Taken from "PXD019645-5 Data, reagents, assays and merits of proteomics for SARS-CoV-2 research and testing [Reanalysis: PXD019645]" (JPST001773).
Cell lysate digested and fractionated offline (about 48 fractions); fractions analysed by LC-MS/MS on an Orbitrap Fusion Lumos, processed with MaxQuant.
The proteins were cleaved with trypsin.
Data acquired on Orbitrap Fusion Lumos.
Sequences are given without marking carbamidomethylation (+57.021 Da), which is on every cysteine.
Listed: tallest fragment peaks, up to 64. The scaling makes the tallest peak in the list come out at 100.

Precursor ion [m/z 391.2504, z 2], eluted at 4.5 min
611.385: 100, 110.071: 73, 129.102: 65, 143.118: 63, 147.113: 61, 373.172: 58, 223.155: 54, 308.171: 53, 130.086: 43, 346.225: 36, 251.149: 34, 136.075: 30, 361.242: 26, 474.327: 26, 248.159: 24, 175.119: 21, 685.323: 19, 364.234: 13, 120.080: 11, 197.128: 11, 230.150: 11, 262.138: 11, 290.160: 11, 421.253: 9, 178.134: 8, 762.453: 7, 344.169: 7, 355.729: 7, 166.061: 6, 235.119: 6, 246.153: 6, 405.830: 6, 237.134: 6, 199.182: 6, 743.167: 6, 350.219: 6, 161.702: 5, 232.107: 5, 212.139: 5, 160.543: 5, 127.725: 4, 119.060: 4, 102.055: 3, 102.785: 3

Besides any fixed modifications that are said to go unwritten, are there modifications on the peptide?
No.

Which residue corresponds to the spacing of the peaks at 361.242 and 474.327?
gap=113.085; residue=leucine or isoleucine (L/I); residue mass=113.084

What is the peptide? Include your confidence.
AVHILTK
Assignment confidence: high
Other candidates: none close

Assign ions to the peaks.
* 110.071 = imm(H)
* 129.102 = y1-H2O
* 130.086 = y1-NH3
* 143.118 = a2
* 147.113 = y1
* 223.155 = internal-HI-CO
* 230.150 = y2-H2O
* 237.134 = internal-VH
* 248.159 = y2
* 251.149 = internal-HI
* 290.160 = b3-H2O
* 308.171 = b3
* 350.219 = internal-VHI
* 355.729 = y6++
* 361.242 = y3
* 364.234 = internal-HIL
* 421.253 = b4
* 474.327 = y4
* 611.385 = y5

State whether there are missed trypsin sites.
Zero.